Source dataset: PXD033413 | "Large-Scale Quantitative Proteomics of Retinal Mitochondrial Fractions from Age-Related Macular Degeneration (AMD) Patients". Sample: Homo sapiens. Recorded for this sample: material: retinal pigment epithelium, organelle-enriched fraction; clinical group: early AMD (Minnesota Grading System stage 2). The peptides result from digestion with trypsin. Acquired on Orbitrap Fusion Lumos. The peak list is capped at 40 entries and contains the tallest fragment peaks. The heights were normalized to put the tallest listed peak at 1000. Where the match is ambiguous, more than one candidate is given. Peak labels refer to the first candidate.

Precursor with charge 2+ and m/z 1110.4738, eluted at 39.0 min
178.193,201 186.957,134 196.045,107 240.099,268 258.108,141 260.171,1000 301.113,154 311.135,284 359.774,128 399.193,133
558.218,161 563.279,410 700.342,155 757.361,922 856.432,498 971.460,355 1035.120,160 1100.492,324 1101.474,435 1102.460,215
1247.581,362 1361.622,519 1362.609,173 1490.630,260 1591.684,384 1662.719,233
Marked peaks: y2 +AR[Methyl] = 260.171; y5 +STD = 563.279; y6 +H = 700.342; y7 +G = 757.361; y8 +V = 856.432; y9 +D = 971.460; y10 +E = 1100.492; y11 +F = 1247.581; y12 +N = 1361.622; y13 +E = 1490.630; y14 +T = 1591.684; y15 +A = 1662.719; b2 +EQ = 258.108; b6 = 558.218; b2-H2O = 240.099; b3-H2O = 311.135; b11-H2O = 1102.460; prec-H2O^2 = 1101.474; int. AGGD = 301.113
Interpretation: EQAGGDATENFEDVGHSTDAR[Methyl]
Chance of being right: 0.85
Precursor mass error: -1.5 ppm; Backbone bonds with an ion: 13 of 20; Source protein: Cytochrome b5 (CYB5A, P00167); Species: Homo sapiens; Precursor neutral mass: 2218.933 Da